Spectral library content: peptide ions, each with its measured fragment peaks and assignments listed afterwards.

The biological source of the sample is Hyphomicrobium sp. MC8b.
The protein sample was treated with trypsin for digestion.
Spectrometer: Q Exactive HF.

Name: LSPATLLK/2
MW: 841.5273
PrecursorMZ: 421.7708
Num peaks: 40
70.066 38 imm P
72.081 9
84.045 2
84.081 10 imm K-NH3
86.097 100 imm L/I
125.107 8
128.106 2
129.102 16 y1-H2O
130.086 11 y1-NH3
141.102 11 PA-CO internal
147.113 18 y1
155.117 6
157.097 1
169.097 10 PA internal
173.091 1 AT internal
173.128 32 a2
175.118 4
187.144 4 TL-CO internal
201.124 12 b2
215.139 7 TL internal
242.185 1 y2-H2O
252.134 15 PAT-H2O internal
260.196 13 y2
268.165 8 ATL-H2O internal
270.144 20 PAT internal
286.175 5 ATL internal
312.709 2 y6-H2O++
321.713 14 y6++
337.224 6
355.235 9
365.217 12
373.279 5 y3
383.230 18 PATL internal
399.257 1 ATLL internal
452.248 1 b5-H2O
468.318 6
474.328 9 y4
496.316 2 PATLL internal
545.365 14 y5
642.421 9 y6
Probability correct: 99%

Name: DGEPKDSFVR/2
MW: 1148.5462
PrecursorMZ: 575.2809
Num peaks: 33
84.045 15 imm E-H2O
84.081 30 imm K-NH3
86.097 86
102.055 48 imm E
110.071 7
120.081 21 imm F
129.102 100
130.086 7
145.061 7 a2
147.112 20
158.092 8 y1-NH3
173.056 19 b2
175.119 41 y1
199.180 28
201.122 19
212.873 20
215.139 9
216.134 5
226.155 26 PK internal
229.118 27
234.145 32
341.183 5 PKD internal
342.201 5
347.228 22
367.695 5 y6-NH3++
376.204 6 y6++
424.736 63 y7++
429.230 6
508.286 34 y4
557.324 5
623.316 52 y5
751.407 39 y6
848.467 61 y7
Probability correct: 99%

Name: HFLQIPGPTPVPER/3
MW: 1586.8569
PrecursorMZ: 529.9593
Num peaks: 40
110.072 43 imm H
120.081 7 imm F
127.086 10 PG-CO internal
155.081 16 PG internal
169.134 16 PV-CO internal
171.113 22 PT-CO internal
175.118 30 y1
181.096 7 PT-H2O internal
197.128 7 PV internal
199.107 15 PT internal
227.102 7 PE internal
233.165 7
238.118 7
242.147 6 LQ internal
257.139 28 a2
285.134 49 b2
299.170 7 y5++
335.170 10
340.689 4 y6-H2O++
341.181 4 y6-NH3++
380.208 35 b3-H2O
384.186 30 y3-NH3
389.218 10 y7-H2O++
398.218 22 b3
401.214 44 y3
415.243 12
498.279 8 a4
500.281 12 y4
526.276 57 b4
597.334 100 y5
611.364 12 a5
639.360 23 b5
698.384 13 y6
708.361 12
777.424 7 y7-H2O
793.435 6 b7
795.436 16 y7
852.456 24 y8
931.499 14 y9-H2O
949.508 14 y9
Probability correct: 99%

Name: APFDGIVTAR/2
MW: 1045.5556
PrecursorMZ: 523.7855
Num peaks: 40
84.045 10
84.081 24
86.097 100 imm L/I
102.055 7
104.053 5
106.049 5
110.071 12
120.081 48 imm F
129.102 30
130.086 7
136.076 17
141.102 58 a2
147.112 9
157.134 18
158.092 6 y1-NH3
169.097 39 b2
173.092 6 TA internal
175.119 35 y1
185.127 6
201.123 8 VT internal
217.133 62 PF-CO internal
223.107 8
245.128 19 PF internal
258.144 7
286.140 8 DGI internal
320.123 7 FDG internal
330.179 9 y3-NH3
347.203 8 y3
360.155 16 PFD internal
405.212 6
417.175 8 PFDG internal
429.243 6 y4-NH3
446.271 24 y4
484.240 6
559.355 7 y5
596.318 8
616.377 81 y6
731.404 66 y7
744.390 9
878.474 62 y8
Probability correct: 99%

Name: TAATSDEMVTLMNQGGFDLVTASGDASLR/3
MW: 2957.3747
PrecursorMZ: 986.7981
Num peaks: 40
243.108 8 NQ internal
244.131 5 b3
288.202 4 y2
375.236 5 y3
377.146 4 GGFD internal
446.272 39 y4
487.185 4
488.180 6
505.203 4
561.300 5 y5
618.321 23 y6
619.223 5
619.346 5
640.255 4
658.265 8 b7-H2O
663.260 4
676.276 5 b7
705.352 41 y7
706.365 11
750.283 4
771.289 4
776.389 33 y8
789.305 9 b8-H2O
807.322 7 b8
833.413 4
859.422 6 y9-H2O
860.411 5 y9-NH3
877.437 100 y9
888.375 7 b9-H2O
906.387 5 b9
964.424 4
976.506 44 y10
989.426 7 b10-H2O
1089.589 18 y11
1102.507 5 b11-H2O
1204.617 19 y12
1226.680 6
1351.686 7 y13
1408.703 8 y14
1465.728 18 y15
Probability correct: 99%